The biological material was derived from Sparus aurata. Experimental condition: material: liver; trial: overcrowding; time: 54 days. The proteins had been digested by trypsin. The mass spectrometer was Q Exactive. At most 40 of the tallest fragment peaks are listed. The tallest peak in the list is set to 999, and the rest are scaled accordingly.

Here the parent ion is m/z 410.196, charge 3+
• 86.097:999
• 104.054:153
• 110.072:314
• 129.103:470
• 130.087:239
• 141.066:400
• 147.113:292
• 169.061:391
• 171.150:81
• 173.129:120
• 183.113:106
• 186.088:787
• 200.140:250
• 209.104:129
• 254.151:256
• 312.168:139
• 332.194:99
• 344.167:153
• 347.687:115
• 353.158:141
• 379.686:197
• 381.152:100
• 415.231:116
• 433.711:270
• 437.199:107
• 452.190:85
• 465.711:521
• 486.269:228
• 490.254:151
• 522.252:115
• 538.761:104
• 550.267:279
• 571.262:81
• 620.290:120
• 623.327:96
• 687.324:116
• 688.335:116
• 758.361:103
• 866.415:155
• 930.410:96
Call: ANIGDAHAM[Oxidation]GQK [almost certain]
Mods: oxidation on M9 | Molecular formula: C49H81N17O18S | Bonds covered: 8 of 11 | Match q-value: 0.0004 | Precursor neutral mass: 1227.566 Da | Order not fixed by the main ion series: A1-N2, A8-M9, G10-Q11
Annotated peaks: 147.11 y(1), 332.19 y(3), 550.27 y(5), 687.32 y(6), 344.17 y(6) 2+, 758.36 y(7), 379.69 y(7) 2+, 437.20 y(8) 2+, 930.41 y(9), 465.71 y(9) 2+, 522.25 y(10) 2+, 186.09 b(2), 129.10 y(1)-H2O, 130.09 y(1)-NH3, 415.23 y(4)-CH4SO, 486.27 y(5)-CH4SO, 623.33 y(6)-CH4SO, 312.17 y(6)-CH4SO 2+, 347.69 y(7)-CH4SO 2+, 866.42 y(9)-CH4SO, 433.71 y(9)-CH4SO 2+, 490.25 y(10)-CH4SO 2+, 169.06 b(2)-NH3, 209.10 AH internal, 381.15 GDAH internal, 86.10 imm(L/I), 104.05 imm(M), 110.07 imm(H)